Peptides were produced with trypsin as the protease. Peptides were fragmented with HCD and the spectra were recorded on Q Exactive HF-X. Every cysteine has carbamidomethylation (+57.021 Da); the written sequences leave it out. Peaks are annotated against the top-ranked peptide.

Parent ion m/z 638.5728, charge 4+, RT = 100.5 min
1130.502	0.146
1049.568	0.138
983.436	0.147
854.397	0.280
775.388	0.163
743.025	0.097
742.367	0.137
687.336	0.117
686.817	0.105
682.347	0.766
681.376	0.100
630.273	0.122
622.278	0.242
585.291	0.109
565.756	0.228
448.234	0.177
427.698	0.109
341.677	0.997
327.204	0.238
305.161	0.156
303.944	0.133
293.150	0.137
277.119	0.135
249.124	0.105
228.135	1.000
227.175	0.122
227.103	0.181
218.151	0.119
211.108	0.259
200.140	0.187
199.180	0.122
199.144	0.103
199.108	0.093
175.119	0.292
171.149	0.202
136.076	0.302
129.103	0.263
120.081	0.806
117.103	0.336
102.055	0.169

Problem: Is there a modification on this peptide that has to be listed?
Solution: None.

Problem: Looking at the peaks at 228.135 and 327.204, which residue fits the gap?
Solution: A difference of 99.069 is observed; it matches valine (V), residue mass 99.068.

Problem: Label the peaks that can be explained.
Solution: y1 (175.119), y3 (448.234), y4 (585.291), y4^2 (293.150), y5 (682.347), y5^2 (341.677), y7 (854.397), y7^2 (427.698), y8 (983.436), y9 (1130.502), y9^2 (565.756), y10^2 (630.273), y11^2 (686.817), y18^3 (742.367), y19^3 (775.388), b2 (228.135), b3 (327.204), b2-NH3 (211.108), a2 (200.140), int(VV-CO) (171.149), int(VV) (199.144), int(EF-CO) (249.124), int(EF) (277.119), E immonium (102.055), F immonium (120.081), Y immonium (136.076)

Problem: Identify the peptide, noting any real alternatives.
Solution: VQVVSIKDYFLEFEGDPHCLR - very high

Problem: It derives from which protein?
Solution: Guanine nucleotide-binding protein subunit alpha-13 (Gna13, P27601), residues 300 to 320.